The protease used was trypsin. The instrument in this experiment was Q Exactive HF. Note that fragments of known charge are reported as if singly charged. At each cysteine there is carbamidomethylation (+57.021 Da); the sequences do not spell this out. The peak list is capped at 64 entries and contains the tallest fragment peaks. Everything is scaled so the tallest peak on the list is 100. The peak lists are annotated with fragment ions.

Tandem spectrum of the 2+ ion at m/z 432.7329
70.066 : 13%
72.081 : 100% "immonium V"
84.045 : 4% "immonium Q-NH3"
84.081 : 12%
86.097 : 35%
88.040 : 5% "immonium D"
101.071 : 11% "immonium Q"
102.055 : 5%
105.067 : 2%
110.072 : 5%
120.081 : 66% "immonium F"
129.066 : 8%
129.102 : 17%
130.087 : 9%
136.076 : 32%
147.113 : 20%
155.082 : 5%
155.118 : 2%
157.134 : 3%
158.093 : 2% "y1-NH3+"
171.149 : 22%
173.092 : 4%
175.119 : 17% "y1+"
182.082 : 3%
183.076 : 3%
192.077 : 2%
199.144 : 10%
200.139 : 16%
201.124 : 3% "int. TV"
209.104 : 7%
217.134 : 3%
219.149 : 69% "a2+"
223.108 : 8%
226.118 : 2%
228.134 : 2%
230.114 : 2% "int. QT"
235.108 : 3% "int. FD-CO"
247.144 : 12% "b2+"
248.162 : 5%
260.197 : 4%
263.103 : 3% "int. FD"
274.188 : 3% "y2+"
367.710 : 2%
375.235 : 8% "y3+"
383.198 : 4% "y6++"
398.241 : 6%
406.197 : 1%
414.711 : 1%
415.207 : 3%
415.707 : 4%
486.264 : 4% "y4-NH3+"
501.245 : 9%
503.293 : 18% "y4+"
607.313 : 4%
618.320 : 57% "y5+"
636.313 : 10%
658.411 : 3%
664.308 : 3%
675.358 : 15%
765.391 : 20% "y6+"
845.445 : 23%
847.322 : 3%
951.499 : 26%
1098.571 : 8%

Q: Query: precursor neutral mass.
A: First m/z − 1.00728, then × 2: 863.451 Da.

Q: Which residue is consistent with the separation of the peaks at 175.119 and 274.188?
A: Observed difference: 99.069. Matching residue: valine (V). Residue mass: 99.068.

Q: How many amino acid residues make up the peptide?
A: It has 7 residues.

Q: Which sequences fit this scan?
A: {"VFDQTVR": "very high, 99%"}

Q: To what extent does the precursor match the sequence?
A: From the calculated m/z, 432.7323, an error of +1.3 ppm follows.